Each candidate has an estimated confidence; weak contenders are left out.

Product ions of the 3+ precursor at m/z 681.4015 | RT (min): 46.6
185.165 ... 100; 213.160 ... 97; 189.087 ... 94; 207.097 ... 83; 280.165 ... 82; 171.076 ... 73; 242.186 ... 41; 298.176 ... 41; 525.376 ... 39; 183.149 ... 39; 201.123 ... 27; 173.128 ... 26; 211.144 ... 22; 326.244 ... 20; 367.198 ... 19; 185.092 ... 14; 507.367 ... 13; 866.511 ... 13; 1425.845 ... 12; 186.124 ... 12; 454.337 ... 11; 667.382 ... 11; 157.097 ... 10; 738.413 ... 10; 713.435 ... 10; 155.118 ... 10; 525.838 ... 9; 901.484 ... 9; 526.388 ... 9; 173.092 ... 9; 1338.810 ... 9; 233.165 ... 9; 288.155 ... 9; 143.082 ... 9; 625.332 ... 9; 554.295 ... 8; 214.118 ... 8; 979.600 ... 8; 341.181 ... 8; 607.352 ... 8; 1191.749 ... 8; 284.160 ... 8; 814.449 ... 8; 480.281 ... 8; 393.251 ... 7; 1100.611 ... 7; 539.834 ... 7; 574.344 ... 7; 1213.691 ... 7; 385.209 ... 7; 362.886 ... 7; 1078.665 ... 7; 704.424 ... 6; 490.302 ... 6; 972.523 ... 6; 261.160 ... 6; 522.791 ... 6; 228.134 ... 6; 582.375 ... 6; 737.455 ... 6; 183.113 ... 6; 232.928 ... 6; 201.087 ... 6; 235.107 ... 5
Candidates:
1. LVLKAPDKNVIFSPLSIST	99%
Modifications: none; Elemental formula: C95H160N22O27; Theoretical neutral mass: 2041.1823 Da; Mass error: +0.2 ppm; Bonds covered: 11 of 18; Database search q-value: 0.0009; Protein's organism: Homo sapiens; Measured neutral mass: 2041.183 Da
Matched peaks: internal-SP-CO at 157.097; internal-LS-CO at 173.128; internal-LS-H2O at 183.113; internal-PL-CO at 183.149; internal-SP at 185.092; a2+ at 185.165; internal-NV-CO at 186.124; y2-H2O+ at 189.087; internal-LS at 201.123; y2+ at 207.097; internal-PL at 211.144; b2+ at 213.160; internal-NV at 214.118; internal-IF-CO at 233.165; internal-FS at 235.107; internal-LK at 242.186; internal-IF at 261.160; internal-SPL-H2O at 280.165; internal-SIS at 288.155; internal-SPL at 298.176; b3+ at 326.244; internal-PDK at 341.181; internal-SPLS at 385.209; b4+ at 454.337; b9++ at 490.302; b5-H2O+ at 507.367; b5+ at 525.376; b10++ at 539.834; internal-PDKNV at 554.295; internal-PDKNVI at 667.382; b13-H2O++ at 704.424; b13++ at 713.435; b7+ at 737.455; b9+ at 979.600; b10+ at 1078.665; b11+ at 1191.749; b12+ at 1338.810; b13+ at 1425.845

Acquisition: The sample analysed here came from Homo sapiens. Conditions of this sample: material: urine; method: CE-MS/MS, Orbitrap Velos, positive mode, HCD. Data were acquired on peptides that had not been treated with a protease.